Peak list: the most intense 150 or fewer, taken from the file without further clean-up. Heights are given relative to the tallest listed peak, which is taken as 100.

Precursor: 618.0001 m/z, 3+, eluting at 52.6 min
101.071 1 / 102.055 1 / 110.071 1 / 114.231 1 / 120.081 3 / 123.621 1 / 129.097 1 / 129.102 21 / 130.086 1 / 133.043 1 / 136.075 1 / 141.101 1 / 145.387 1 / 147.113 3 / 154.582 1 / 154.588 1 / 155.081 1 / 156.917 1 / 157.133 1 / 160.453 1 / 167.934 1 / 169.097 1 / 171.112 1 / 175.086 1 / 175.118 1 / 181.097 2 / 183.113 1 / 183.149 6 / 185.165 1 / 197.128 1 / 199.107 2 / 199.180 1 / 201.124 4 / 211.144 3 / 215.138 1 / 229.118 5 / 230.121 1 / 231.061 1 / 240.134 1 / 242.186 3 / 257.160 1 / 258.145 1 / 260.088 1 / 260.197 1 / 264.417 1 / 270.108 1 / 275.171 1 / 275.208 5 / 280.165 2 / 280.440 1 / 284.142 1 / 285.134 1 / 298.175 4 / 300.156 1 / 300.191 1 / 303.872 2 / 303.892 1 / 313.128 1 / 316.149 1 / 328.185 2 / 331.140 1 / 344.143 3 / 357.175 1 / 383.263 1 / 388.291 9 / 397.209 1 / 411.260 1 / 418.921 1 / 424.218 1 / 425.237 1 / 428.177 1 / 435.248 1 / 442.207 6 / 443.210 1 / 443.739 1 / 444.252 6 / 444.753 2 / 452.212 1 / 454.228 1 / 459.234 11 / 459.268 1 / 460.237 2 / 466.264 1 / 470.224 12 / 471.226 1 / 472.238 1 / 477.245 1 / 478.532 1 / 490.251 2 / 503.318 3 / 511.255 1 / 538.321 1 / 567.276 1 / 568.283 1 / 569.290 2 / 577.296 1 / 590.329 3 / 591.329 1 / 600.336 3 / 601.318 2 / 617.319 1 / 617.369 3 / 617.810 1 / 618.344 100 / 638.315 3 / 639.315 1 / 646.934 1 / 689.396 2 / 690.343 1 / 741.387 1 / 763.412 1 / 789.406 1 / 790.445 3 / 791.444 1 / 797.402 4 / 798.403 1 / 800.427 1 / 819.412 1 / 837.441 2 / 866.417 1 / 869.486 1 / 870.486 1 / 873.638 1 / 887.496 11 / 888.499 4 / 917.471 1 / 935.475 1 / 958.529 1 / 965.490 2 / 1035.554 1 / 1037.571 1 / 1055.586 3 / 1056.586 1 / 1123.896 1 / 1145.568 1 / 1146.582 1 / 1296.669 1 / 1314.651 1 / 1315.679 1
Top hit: LDVPISGDPAPTVIW[+15.9949]QK
Confidence in the match: good, 90%
Calculated monoisotopic mass: 1850.9778 Da; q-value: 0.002; Source protein: Myosin-binding protein C, cardiac-type (MYBPC3, Q14896); Location: 669-685; Organism: Homo sapiens; Measured neutral mass: 1850.978 Da; Order not fixed by the main ion series: L1-D2, S6-D8
Peaks accounted for: 147.113 y1, 275.171 y2, 477.245 y3, 590.329 y4, 689.396 y5, 790.445 y6, 887.496 y7, 444.252 y7 2+, 958.529 y8, 1055.586 y9, 229.118 b2, 328.185 b3, 425.237 b4, 538.321 b5, 797.402 b8, 965.490 b10, 129.102 y1-H2O, 130.086 y1-NH3, 257.160 y2-H2O, 258.145 y2-NH3, 459.234 y3-H2O, 869.486 y7-H2O, 435.248 y7-H2O 2+, 1037.571 y9-H2O, 577.296 y10-NH3 2+, 201.124 a2, 300.191 a3, 260.088 int. SGD, 270.108 int. GDP, 280.165 int. PIS-H2O, 298.175 int. PIS, 411.260 int. PTVI, 466.264 int. PAPTV, 470.224 int. PISGD, 567.276 int. PISGDP, 741.387 int. PTVIW[+15.9949]Q, 101.071 imm. Q, 230.121 b2 isotope, 444.753 y7 2+ isotope, 460.237 y3-H2O isotope, 471.226 int. PISGD isotope, 568.283 int. PISGDP isotope, 591.329 y4 isotope, 791.444 y6 isotope, 798.403 b8 isotope, 870.486 y7-H2O isotope, 888.499 y7 isotope, 1056.586 y9 isotope

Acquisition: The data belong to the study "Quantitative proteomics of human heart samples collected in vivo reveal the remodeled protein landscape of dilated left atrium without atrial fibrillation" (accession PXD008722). Organism of origin: Homo sapiens. Sample conditions: material: right atrium biopsy; clinical group: mitral valve regurgitation; fraction: 8. Protease for the digest: trypsin. Which instrument and fragmentation? Q Exactive and HCD.